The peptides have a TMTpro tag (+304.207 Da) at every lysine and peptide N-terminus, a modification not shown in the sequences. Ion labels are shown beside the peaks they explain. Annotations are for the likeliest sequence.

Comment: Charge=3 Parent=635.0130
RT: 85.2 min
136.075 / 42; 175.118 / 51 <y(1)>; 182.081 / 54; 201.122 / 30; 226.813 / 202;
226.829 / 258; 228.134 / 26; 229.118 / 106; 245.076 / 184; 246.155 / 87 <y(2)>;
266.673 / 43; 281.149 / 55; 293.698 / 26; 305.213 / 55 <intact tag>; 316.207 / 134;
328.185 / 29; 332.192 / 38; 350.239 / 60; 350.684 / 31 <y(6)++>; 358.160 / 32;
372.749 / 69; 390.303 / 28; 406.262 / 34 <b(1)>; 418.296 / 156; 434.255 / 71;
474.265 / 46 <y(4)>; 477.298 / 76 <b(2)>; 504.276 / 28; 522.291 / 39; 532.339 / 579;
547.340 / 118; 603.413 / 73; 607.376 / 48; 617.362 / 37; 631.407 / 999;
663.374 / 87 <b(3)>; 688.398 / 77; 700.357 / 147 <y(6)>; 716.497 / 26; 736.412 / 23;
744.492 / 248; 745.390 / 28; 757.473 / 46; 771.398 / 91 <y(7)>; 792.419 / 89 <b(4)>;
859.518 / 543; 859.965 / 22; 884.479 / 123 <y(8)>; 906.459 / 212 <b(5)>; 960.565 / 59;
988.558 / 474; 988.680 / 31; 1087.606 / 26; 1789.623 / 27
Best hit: TAWENIIAPQ(deam)LDAR (prob. 98%)
Chemical formula: C79[13C]7H136N20[15N]2O26
Error: +0.0 ppm
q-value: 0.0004

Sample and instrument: The digestion used trypsin. Spectrometer: Orbitrap Fusion Lumos.